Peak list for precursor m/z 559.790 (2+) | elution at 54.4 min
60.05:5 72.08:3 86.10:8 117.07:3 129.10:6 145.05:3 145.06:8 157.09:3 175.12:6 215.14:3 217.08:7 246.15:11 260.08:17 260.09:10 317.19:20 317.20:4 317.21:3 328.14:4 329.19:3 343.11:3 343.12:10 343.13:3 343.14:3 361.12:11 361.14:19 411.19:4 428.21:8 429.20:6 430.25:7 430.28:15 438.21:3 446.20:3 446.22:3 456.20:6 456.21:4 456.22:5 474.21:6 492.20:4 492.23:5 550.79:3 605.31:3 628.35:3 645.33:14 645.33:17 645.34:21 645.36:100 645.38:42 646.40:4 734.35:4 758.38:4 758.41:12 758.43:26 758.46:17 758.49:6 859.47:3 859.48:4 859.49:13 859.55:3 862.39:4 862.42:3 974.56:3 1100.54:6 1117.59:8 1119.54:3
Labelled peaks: a1 (60.05), immonium L/I (86.10), a2 (117.07), b2 (145.06), y1 (175.12), internal DT (217.08), y2 (246.15), b3 (260.09), y3 (317.19), b4-H2O (343.12), b4 (361.14), y8 2+ (430.25), y4 (430.28), a5 (446.22), b5-H2O (456.21), b5 (474.21), precursor-H2O 2+ (550.79), y6-NH3 (628.35), y6 (645.36), y7 (758.46), y8 (859.49), y9 (974.56)
Leading candidate: SGDTLSQIAAR
ID confidence: confident, 99%
Modifications: none
Chemical formula: C45H79N15O18
Theoretical neutral mass: 1117.5728 Da
Share of listed intensity explained: 49%
Backbone bonds with an ion: 8 of 10
Taxon: Limosilactobacillus reuteri
Measured neutral mass: 1117.565 Da

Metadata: The sample: organism: Lactobacillus reuteri; strain: ATCC 23272; material: cell pellet; time: 60 h growth; medium: MRS broth, anaerobic. The digestion used trypsin. The measurements were made on TripleTOF 5600.